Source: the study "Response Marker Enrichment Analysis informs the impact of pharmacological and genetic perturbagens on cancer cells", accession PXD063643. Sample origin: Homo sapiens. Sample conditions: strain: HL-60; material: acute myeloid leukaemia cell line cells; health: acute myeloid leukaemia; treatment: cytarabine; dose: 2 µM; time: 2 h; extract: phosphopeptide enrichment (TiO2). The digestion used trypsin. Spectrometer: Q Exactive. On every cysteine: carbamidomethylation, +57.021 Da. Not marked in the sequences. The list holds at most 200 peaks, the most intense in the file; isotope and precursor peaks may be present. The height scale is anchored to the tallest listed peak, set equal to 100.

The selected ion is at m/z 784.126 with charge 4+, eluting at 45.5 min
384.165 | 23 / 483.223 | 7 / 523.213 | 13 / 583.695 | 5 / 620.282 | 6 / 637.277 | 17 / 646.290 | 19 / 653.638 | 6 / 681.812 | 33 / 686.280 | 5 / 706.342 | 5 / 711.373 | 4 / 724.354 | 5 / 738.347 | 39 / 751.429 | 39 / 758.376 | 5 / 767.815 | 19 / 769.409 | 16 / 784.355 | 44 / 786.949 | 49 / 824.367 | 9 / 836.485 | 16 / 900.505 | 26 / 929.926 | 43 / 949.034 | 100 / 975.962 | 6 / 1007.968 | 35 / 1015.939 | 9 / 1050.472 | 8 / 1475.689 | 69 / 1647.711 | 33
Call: EM[+15.9949]AHGS[+79.9663]QEAEAPGAVAGAAEVPREPPILPR
P(correct): 0.60
Alternative assignments: none in contention
Neutral mass: 3132.475 Da
Peak annotations: 583.70 is b_10^2, 751.43 is y_14^2, 786.95 is y_15^2, 836.49 is y_16^2, 900.51 is y_18^2, 949.03 is y_19^2